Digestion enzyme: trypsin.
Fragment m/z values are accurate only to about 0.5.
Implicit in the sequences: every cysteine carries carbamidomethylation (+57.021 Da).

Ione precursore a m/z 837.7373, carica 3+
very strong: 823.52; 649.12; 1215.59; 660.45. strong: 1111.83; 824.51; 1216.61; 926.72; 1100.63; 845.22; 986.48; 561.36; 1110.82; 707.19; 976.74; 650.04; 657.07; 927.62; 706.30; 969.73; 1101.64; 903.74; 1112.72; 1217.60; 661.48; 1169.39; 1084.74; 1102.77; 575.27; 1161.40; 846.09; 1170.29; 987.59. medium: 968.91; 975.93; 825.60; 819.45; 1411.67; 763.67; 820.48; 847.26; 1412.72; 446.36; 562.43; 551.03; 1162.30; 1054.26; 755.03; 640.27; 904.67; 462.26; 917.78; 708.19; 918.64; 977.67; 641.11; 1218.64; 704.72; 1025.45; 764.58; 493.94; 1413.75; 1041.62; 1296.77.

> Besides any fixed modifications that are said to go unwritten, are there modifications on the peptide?
Yes. Present: carbamylation on the N-terminus.

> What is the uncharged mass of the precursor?
Using (m/z − 1.00728) × 3, the mass is 2510.190 Da.

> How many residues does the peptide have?
Residue count: 22.

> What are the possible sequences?
(+43.01)-FVDGLMIHSGDPVNYYVDTAVR
Confidence: fairly confident, 85%
Alternatives: something unlisted (doubtful, 15%)

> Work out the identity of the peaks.
446.36 y4 | 462.26 b4 | 493.94 y8++ | 551.03 b10++ or y9++ | 561.36 y5 | 562.43 y5 M+1 | 575.27 b5 | 649.12 y11++ | 657.07 b12++ | 660.45 y6 | 661.48 y6 M+1 | 763.67 b14++ | 819.45 b7 | 823.52 y7 | 824.51 y7 M+1 | 845.22 b15++ | 903.74 y16++ | 926.72 b16++ | 968.91 y17++ | 975.93 b17++ | 986.48 y8 | 987.59 y8 M+1 | 1054.26 y19++ | 1100.63 y9 or b10 | 1111.83 y20++ | 1161.40 y21++ | 1169.39 b21++ | 1215.59 b11 | 1216.61 b11 M+1 | 1296.77 y11 | 1411.67 y12 or b13

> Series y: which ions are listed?
y4, y5, y6, y7, y8, y11, y16, y17, y19, y20 and y21.

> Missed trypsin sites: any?
Zero missed sites.

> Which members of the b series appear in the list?
b4, b5, b7, b11, b12, b14, b15, b16, b17 and b21.

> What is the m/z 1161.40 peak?
m/z 1161.40 is due to y21++, that is, the last 21 residues (VDGLMIHSGDPVNYYVDTAVR), charge 2+.